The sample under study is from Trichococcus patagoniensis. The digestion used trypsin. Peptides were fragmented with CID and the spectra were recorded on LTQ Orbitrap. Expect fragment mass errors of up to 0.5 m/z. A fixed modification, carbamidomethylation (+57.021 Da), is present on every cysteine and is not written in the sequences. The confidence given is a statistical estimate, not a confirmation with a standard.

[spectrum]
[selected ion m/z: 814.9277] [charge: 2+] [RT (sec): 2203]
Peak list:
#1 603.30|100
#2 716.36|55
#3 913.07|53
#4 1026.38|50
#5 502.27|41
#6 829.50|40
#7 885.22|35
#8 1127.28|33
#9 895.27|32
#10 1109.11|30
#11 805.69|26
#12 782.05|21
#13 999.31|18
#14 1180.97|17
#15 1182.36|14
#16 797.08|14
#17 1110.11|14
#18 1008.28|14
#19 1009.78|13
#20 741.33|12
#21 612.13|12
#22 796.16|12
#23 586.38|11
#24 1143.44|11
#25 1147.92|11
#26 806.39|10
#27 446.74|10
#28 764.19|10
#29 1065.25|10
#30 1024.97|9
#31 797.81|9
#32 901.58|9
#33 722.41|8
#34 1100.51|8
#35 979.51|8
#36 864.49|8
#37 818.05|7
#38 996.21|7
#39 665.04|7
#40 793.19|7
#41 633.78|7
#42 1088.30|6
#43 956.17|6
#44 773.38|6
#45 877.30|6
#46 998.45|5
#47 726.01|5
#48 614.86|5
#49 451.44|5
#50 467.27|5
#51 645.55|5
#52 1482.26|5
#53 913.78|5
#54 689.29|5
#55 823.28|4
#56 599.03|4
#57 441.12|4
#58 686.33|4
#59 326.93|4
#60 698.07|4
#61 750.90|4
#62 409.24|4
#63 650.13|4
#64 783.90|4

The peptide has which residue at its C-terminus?
R (arginine).

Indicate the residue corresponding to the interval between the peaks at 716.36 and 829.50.
gap=113.14; residue=leucine or isoleucine (L/I); residue mass=113.08

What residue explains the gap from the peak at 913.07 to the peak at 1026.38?
The two peaks differ by 113.31; this matches leucine or isoleucine (L/I), residue mass 113.08.

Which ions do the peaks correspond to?
502.27 y(4)
603.30 y(5) +T
716.36 y(6) +I
829.50 y(7) +I
999.31 y(9) +GL
1143.44 y(11) +GS
722.41 y(14)^2 +GGW
913.07 b(10)
1026.38 b(11) +I
1127.28 b(12) +T
612.13 b(7)-H2O
782.05 b(9)-H2O
895.27 b(10)-H2O
1008.28 b(11)-H2O
998.45 a(11)
805.69 precursor-H2O^2

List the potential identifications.
GQGGWGSGLIITPTER (secure)